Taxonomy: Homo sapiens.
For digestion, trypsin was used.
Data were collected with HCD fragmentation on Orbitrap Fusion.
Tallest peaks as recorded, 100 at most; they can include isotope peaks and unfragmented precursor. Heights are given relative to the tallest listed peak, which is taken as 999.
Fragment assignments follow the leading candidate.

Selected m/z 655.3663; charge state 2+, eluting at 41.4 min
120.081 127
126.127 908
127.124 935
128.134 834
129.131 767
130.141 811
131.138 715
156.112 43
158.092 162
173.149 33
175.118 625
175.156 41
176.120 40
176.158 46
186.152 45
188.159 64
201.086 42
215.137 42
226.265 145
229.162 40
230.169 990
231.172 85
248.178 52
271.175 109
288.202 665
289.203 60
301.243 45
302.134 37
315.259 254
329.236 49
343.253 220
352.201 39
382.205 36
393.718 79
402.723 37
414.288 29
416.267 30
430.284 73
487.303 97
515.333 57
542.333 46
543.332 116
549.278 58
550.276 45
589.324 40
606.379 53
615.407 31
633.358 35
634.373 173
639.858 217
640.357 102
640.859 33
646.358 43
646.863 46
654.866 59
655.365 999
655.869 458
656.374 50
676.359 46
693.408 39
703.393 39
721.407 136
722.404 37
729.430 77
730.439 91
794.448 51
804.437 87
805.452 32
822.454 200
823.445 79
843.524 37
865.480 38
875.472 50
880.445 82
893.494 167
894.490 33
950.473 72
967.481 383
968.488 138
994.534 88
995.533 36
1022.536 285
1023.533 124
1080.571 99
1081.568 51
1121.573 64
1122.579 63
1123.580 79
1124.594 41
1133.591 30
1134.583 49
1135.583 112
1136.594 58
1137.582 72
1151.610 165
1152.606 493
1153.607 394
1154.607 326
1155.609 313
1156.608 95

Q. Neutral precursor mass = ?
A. Neutral mass = 2 × (m/z − 1.00728) = 1308.718 Da.

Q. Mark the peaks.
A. 175.118 [y_1], 288.202 [y_2], 589.324 [y_5], 676.359 [y_6], 880.445 [y_8], 967.481 [y_9], 343.253 [b_1], 430.284 [b_2], 487.303 [b_3], 634.373 [b_4], 721.407 [b_5], 822.454 [b_6], 893.494 [b_7], 1022.536 [b_8], 158.092 [y_1-NH3], 271.175 [y_2-NH3], 703.393 [b_5-H2O], 804.437 [b_6-H2O], 875.472 [b_7-H2O], 315.259 [a_1], 606.379 [a_4], 693.408 [a_5], 994.534 [a_8], 646.358 [precursor-H2O^2], 655.365 [precursor^2], 201.086 [internal-AE], 302.134 [internal-TAE], 120.081 [F immonium], 230.169 [tag ion], 126.127 [tag reporter], 127.124 [tag reporter], 128.134 [tag reporter], 129.131 [tag reporter], 130.141 [tag reporter], 131.138 [tag reporter], 176.120 [y_1 M+1], 231.172 [tag ion M+1], 289.203 [y_2 M+1], 646.863 [precursor-H2O^2 M+1], 655.869 [precursor^2 M+1], 656.374 [precursor^2 M+2], 722.404 [b_5 M+1], 894.490 [b_7 M+1], 968.488 [y_9 M+1], 995.533 [a_8 M+1], 1023.533 [b_8 M+1]

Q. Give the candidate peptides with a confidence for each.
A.
  [TMT6plex]-ISGFSTAEIR [high, 99%]

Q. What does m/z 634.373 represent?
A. The annotation at m/z 634.373 is b_4, which stands for the first 4 residues (ISGF), charge 1+.

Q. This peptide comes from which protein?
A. Intraflagellar transport protein 81 homolog (IFT81, Q8WYA0), residues 163 to 172.

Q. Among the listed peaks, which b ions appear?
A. b1, b2, b3, b4, b5, b6, b7 and b8.